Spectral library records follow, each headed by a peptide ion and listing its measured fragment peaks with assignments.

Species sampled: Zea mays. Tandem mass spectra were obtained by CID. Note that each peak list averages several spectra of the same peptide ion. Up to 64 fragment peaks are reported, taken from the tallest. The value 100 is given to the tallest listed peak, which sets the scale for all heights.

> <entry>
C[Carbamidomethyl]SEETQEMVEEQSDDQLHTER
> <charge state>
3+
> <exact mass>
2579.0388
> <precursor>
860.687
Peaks
359.092:14 "b3-H2O"
377.101:25 "b3"
405.203:14 "y3"
439.258:15
450.217:20
454.149:16
506.153:33 "b4"
507.217:19 "y8(2+)"
533.275:12
543.253:11
552.188:20
572.147:15
607.182:17 "b5"
612.301:14
656.340:15
659.658:16
666.222:22
679.276:19 "y11(2+)"
680.057:15
680.296:13
692.286:24
708.267:22
735.245:16 "b6"
744.323:12
759.308:17
778.984:19
783.402:11 "y6"
788.302:16
794.347:19
848.265:13
849.657:77
854.679:100 "precursor-H2O(3+)"
855.098:24
855.671:96
862.415:48
864.295:44 "b7"
864.897:29
898.422:12 "y7"
914.873:14 "y15-NH3(2+)"
923.893:25
924.379:17
964.368:25
965.988:15
978.893:28 "y16-NH3(2+)"
988.409:39
995.334:14 "b8"
1013.433:13 "y8"
1029.427:19 "y17-NH3(2+)"
1037.947:29 "y17(2+)"
1038.436:51 "y17(2+) M+1"
1039.937:22
1094.389:19 "b9"
1094.951:13
1100.481:13 "y9"
1102.467:27 "y18(2+)"
1102.955:24 "y18(2+) M+1"
1103.461:60 "y18(2+) M+2"
1150.971:12
1166.968:23 "y19(2+)"
1167.984:64
1207.331:11
1210.511:67 "y20(2+)"
1218.506:13
1358.579:11
Match confidence: 99%